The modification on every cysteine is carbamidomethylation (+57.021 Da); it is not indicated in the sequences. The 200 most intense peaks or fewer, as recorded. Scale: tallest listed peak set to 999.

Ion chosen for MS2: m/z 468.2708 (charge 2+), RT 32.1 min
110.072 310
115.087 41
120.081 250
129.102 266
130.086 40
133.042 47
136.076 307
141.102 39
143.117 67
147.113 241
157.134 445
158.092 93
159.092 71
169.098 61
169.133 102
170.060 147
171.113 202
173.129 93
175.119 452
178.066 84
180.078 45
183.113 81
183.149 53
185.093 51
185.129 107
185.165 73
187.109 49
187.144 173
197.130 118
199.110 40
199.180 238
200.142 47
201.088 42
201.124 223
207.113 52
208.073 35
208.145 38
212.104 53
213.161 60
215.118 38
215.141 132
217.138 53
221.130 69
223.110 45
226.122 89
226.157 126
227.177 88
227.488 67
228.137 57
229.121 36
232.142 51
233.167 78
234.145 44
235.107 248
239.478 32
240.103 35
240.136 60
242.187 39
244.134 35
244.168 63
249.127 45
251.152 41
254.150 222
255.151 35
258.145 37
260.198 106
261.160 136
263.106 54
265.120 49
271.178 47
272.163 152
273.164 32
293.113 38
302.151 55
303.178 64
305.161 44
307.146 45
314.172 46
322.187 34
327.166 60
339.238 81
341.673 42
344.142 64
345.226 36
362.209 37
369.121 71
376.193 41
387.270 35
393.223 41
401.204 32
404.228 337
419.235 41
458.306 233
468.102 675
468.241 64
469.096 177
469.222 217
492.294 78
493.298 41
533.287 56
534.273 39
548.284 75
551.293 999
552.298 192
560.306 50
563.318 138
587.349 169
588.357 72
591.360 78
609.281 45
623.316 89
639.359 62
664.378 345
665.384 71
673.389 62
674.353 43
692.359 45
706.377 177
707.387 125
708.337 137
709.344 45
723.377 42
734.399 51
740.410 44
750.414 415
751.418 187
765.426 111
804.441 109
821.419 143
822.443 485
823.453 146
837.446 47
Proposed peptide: LGTLFTAGR (prob. 0.99)
Molecular formula: C42H70N12O12
Calculated mass: 934.5236 Da
Mass error: +3.7 ppm
Share of listed intensity explained: 31%
Source protein: Crystallin beta-gamma domain containing 1 (CRYBG1, A0A3Q1MCW7)
Position in protein: 122-130
Interpreted peaks: 120.08 imm(F), 143.12 a2, 158.09 y1-17, 171.11 b2, 175.12 y1, 215.12 y2-17, 232.14 y2, 244.17 a3, 254.15 b3-18, 255.15 b3-18+i, 272.16 b3, 273.16 b3+i, 303.18 y3, 362.21 internal TLF, 404.23 y4, 533.29 y5-18, 534.27 y5-17, 551.29 y5, 552.30 y5+i, 664.38 y6, 665.38 y6+i, 765.43 y7, 804.44 y8-18, 822.44 y8, 823.45 y8+i

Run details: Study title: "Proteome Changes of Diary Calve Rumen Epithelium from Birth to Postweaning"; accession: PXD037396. The sample originates from Bos taurus. Sample details: strain: Holstein; material: rumen epithelium. Cleaved with trypsin. MS instrument: Q Exactive HF | fragmentation: HCD.